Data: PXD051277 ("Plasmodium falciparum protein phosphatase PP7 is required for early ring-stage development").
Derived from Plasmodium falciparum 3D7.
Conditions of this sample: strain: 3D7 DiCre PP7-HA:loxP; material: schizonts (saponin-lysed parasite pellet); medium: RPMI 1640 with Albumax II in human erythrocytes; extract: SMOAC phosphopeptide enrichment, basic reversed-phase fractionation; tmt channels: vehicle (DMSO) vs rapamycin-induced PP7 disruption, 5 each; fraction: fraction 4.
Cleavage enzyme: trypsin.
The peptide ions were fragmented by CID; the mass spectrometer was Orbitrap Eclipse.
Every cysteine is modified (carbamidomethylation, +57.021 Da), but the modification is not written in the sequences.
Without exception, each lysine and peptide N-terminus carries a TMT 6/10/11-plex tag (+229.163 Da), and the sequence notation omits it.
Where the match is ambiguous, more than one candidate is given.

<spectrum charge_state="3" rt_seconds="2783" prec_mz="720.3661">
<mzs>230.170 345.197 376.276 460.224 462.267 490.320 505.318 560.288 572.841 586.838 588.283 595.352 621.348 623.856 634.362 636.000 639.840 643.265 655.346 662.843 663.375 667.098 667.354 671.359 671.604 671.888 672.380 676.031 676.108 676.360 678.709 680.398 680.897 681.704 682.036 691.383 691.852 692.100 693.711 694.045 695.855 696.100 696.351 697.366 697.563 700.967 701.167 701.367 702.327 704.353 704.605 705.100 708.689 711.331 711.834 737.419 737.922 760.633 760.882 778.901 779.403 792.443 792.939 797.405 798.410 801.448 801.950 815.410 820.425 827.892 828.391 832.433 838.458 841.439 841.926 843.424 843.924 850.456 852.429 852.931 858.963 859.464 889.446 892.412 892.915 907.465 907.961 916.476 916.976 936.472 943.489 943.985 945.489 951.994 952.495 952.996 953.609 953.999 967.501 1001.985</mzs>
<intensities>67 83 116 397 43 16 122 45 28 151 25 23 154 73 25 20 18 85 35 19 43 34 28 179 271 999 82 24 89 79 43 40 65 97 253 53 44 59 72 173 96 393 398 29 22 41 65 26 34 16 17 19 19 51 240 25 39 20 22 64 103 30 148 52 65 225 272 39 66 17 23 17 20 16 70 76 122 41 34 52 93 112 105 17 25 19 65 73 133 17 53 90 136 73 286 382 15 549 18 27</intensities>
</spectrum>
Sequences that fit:
1) DDQNLKS[Phospho]EGEEK - 99%
Theoretical neutral mass: 2158.0763 Da
Precursor mass error: +0.1 ppm
Explained intensity: 32%
Bond coverage: 11 of 11
Protein: CLP1 P-loop domain-containing protein, putative (PF3D7_0303100, O77314)
Location: 1113-1124
Observed mass: 2158.076 Da
Order not fixed by the main ion series: none
Ions assigned:
- intact tag, 230.17
- b1, 345.20
- y1, 376.28
- b2, 460.22
- y2, 505.32
- a3, 560.29
- b6++, 586.84
- b3, 588.28
- b7-H3PO4++, 621.35
- y7-H3PO4++, 623.86
- y3, 634.36
- y8-H3PO4++, 680.40
- y8-H3PO4++ isotope, 680.90
- y4, 691.38
- b4, 702.33
- internal KS[Phospho]EG, 711.33
- y9-H3PO4++, 737.42
- y9-H3PO4++ isotope, 737.92
- b10-H3PO4++, 778.90
- b10-H3PO4++ isotope, 779.40
- b5-H2O, 797.41
- y10-H3PO4++, 801.45
- y10-H3PO4++ isotope, 801.95
- b5, 815.41
- y5, 820.43
- b10++, 827.89
- b10++ isotope, 828.39
- y10-H2O++, 841.44
- y10-NH3++, 841.93
- b11-H3PO4++, 843.42
- b11-H3PO4++ isotope, 843.92
- y11-H3PO4++, 858.96
- y11-H3PO4++ isotope, 859.46
- y6-H3PO4, 889.45
- b11++, 892.41
- b11++ isotope, 892.92